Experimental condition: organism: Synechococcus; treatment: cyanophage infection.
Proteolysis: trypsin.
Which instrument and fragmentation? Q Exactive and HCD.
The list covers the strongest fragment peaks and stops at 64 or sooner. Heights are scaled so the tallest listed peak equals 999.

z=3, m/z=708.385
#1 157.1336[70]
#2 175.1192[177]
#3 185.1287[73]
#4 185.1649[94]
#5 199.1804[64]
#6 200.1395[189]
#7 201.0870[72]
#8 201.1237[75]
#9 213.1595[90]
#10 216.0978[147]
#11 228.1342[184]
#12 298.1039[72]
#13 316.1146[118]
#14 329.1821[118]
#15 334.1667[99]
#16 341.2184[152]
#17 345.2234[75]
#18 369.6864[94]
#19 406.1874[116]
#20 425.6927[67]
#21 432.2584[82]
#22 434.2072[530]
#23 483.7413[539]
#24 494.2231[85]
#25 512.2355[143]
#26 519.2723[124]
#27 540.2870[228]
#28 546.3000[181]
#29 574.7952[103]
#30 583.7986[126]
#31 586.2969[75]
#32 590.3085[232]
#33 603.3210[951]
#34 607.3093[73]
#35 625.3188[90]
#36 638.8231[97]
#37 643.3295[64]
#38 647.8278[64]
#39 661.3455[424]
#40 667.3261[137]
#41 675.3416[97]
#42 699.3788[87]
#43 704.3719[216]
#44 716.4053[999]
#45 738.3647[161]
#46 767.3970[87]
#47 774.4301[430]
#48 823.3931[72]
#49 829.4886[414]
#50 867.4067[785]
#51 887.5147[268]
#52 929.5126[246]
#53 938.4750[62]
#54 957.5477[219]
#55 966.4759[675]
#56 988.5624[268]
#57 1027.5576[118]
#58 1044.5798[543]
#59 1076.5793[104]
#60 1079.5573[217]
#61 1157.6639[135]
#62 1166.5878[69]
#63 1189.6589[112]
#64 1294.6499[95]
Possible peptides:
1. [Carbamidomethyl]-GRNPNAAEVISQLIGNSGLR - weak
Observed mass: 2122.133 Da
Annotation:
y1: 175.1192
internal-VI-CO: 185.1649
internal-AE: 201.0870
internal-IS: 201.1237
internal-VI: 213.1595
internal-SQ: 216.0978
internal-ISQ: 329.1821
b6++: 334.1667
y3: 345.2234
b7++: 369.6864
b8-NH3++: 425.6927
y4: 432.2584
b8++: 434.2072
b9++: 483.7413
b10++: 540.2870
y5: 546.3000
b11-H2O++: 574.7952
b11++: 583.7986
y6-NH3: 586.2969
y6: 603.3210
b12-H2O++: 638.8231
b12++: 647.8278
b6: 667.3261
y7-NH3: 699.3788
b13++: 704.3719
y7: 716.4053
b7: 738.3647
y8: 829.4886
b8: 867.4067
a9: 938.4750
y9: 957.5477
b9: 966.4759
y10-NH3: 1027.5576
y10: 1044.5798
b10: 1079.5573
y11: 1157.6639
b11: 1166.5878
b12: 1294.6499